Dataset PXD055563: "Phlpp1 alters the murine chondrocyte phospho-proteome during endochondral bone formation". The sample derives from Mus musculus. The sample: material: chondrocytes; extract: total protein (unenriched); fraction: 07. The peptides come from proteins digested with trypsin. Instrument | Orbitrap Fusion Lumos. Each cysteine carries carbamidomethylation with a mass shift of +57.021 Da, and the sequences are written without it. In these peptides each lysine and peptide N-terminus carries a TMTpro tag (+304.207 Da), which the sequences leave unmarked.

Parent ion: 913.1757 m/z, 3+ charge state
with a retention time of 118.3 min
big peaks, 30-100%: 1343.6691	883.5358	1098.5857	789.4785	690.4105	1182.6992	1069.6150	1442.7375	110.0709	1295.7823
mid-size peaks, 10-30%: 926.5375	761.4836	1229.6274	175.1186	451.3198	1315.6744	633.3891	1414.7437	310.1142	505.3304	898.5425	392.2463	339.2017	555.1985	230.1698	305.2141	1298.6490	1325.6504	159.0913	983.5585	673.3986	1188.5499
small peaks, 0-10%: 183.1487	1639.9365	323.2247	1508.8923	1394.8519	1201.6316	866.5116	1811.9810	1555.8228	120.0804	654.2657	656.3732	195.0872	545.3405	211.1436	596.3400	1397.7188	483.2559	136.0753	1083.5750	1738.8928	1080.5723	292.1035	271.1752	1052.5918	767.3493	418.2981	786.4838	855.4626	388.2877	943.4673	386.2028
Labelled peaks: 110.0709 imm H | 159.0913 imm W | 175.1186 y1 | 183.1487 int(PI-CO) | 195.0872 int(HG) | 211.1436 int(PI) | 271.1752 y2-NH3 | 305.2141 intact tag | 310.1142 int(HGD) | 339.2017 int(PIQ) | 386.2028 int(IQSG) | 392.2463 b1 | 483.2559 int(PIQSG) | 505.3304 b2 | 545.3405 y5 | 596.3400 int(PIQSGI) | 633.3891 b3 | 656.3732 y6-NH3 | 673.3986 y6 | 690.4105 b4 | 761.4836 a5 | 786.4838 y7 | 789.4785 b5 | 866.5116 y8-NH3 | 883.5358 y8 | 898.5425 a6 | 926.5375 b6 | 983.5585 b7 | 1052.5918 y9-NH3 | 1069.6150 y9 | 1080.5723 b8-H2O | 1098.5857 b8 | 1182.6992 y10 | 1201.6316 a9 | 1229.6274 b9 | 1295.7823 y11 | 1315.6744 a10 | 1325.6504 b10-H2O | 1343.6691 b10 | 1394.8519 y12 | 1414.7437 a11 | 1442.7375 b11 | 1508.8923 y13 | 1555.8228 b12 | 1639.9365 y14 | 1811.9810 y16
Peptide call: SLQGVHGDMNVILWPIQSGILR, probability 0.99
Modified residues: only the fixed ones
Formula: C117[13C]7H202N32[15N]2O33S
Matched intensity: 88%
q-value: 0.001
Protein: NAD(P)H dehydrogenase [quinone] 1 (Nqo1, Q64669)
Species: Mus musculus